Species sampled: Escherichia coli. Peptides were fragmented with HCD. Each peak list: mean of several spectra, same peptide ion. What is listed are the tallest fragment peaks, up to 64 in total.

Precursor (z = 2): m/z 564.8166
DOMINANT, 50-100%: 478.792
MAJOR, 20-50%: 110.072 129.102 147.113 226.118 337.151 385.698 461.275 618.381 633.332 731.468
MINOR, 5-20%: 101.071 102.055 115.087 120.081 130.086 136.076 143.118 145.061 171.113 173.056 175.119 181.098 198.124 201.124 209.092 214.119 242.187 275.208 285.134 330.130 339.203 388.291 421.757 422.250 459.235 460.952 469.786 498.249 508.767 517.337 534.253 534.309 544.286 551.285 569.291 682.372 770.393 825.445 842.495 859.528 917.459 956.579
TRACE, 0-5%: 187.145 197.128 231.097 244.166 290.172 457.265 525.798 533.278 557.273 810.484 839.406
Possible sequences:
1. [Carbamyl]-EPQLTELKK - very high
PTMs: carbamylation on the N-terminus
Elemental formula: C49H85N13O17
Protein match: tRNA-modifying protein YgfZ (ygfZ, P0ADE8)
Organism: Escherichia coli
Residues whose order the peaks leave open: none
Interpreted peaks: 101.07 = imm(Q) | 102.06 = imm(E) | 129.10 = y_1-H2O | 130.09 = y_1-NH3 | 145.06 = a_1 | 147.11 = y_1 | 173.06 = b_1 | 275.21 = y_2 | 339.20 = PQL internal | 388.29 = y_3 | 421.76 = y_7-NH3++ | 457.27 = LTEL internal | 469.79 = y_8-H2O++ | 478.79 = y_8++ | 517.34 = y_4 | 569.29 = PQLTE internal | 618.38 = y_5 | 682.37 = PQLTEL internal | 731.47 = y_6 | 842.50 = y_7-NH3 | 859.53 = y_7 | 956.58 = y_8